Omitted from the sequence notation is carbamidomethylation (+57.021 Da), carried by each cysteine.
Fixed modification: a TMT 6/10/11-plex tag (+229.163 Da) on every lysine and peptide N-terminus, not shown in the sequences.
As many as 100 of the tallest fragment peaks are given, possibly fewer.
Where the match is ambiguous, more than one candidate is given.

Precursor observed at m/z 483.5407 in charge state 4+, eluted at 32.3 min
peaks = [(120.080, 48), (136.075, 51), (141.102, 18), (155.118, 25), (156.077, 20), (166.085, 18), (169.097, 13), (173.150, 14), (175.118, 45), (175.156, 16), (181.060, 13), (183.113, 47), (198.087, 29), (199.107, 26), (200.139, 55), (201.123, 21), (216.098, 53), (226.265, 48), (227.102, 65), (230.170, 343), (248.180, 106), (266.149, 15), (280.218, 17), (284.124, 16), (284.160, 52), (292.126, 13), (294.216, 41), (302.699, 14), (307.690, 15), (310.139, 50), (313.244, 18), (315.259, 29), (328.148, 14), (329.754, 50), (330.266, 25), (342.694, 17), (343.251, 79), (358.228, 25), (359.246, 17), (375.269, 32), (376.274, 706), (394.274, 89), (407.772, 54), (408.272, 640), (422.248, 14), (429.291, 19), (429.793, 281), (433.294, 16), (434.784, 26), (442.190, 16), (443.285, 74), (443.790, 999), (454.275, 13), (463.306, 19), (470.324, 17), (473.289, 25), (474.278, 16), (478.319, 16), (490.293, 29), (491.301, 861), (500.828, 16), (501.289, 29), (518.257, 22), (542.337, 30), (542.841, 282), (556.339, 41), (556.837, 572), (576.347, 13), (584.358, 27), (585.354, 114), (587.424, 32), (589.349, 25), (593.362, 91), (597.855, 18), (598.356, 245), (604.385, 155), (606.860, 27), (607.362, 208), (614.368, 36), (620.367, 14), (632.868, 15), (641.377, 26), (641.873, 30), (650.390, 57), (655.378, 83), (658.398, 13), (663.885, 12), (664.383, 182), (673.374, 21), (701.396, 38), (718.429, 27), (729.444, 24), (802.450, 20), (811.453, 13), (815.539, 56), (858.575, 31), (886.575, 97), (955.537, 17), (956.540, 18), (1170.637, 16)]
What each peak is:
376.274	y1
491.301	y2
604.385	y3
302.699	y3^2
718.429	y4
587.424	b1
294.216	b1^2
815.539	b3
408.272	b3^2
886.575	b4
443.790	b4^2
556.837	b6^2
607.362	b7^2
664.383	b8^2
359.246	y1-NH3
473.289	y2-H2O
474.278	y2-NH3
701.396	y4-NH3
802.450	y5-NH3
434.784	b4-H2O^2
598.356	b7-H2O^2
655.378	b8-H2O^2
858.575	a4
141.102	internal AP-CO
169.097	internal AP
198.087	internal TN-H2O
199.107	internal PE-CO
216.098	internal TN
227.102	internal PE
310.139	internal PET-H2O
328.148	internal PET
442.190	internal PETN
230.170	tag ion
Call: KVEAPETNIDK
How sure: secure
Formula: C77[13C]12H150N17[15N]3O26
Theoretical neutral mass: 1930.1344 Da
Mass error: -0.4 ppm
Share of listed intensity explained: 69%
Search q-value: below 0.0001
Neutral mass: 1930.134 Da

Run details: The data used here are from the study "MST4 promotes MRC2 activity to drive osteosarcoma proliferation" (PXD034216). The sample material stems from Homo sapiens. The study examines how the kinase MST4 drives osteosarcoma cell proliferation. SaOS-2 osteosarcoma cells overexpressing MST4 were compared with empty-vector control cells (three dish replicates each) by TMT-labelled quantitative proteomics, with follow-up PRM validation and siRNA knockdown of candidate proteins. Recorded for this sample: strain: SaOS-2; material: osteosarcoma cells; tmt mix: MST4 overexpression and empty vector control, three replicates each. enzyme=trypsin. For these measurements the instrument was Orbitrap Fusion and fragmentation was done by HCD.